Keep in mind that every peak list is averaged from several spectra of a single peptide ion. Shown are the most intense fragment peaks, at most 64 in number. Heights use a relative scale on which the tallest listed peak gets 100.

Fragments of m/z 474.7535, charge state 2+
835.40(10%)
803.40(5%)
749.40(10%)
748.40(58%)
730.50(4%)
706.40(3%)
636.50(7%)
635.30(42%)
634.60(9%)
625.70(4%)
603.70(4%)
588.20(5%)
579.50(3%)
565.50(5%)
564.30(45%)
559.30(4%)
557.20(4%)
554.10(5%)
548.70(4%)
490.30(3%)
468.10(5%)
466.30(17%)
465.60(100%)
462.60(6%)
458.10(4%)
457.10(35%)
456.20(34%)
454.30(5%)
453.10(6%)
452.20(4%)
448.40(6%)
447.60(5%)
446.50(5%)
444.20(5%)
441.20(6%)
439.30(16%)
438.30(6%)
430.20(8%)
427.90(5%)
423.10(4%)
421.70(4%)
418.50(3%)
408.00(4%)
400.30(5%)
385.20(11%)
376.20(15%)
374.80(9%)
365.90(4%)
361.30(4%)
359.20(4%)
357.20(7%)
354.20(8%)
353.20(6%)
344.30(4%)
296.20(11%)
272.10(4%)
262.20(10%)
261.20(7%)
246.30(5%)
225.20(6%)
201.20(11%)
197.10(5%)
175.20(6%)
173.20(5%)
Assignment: LSLASSENK, very high, 99%
Modified residues: none
Theoretical neutral mass: 947.4924 Da
Organism: Schizosaccharomyces pombe
Stretches of unproven order: N8-K9
Annotated peaks: 173.20 (a2); 201.20 (b2); 261.20 (y2); 296.20 (b3-H2O); 374.80 (y7^2); 385.20 (b4); 465.60 (prec-H2O^2); 559.30 (b6); 564.30 (y5); 635.30 (y6); 748.40 (y7); 749.40 (y7 iso1); 835.40 (y8)

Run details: The sample analysed here came from Schizosaccharomyces pombe. Fragmentation was carried out by CID. Fragment m/z values are accurate only to about 0.5.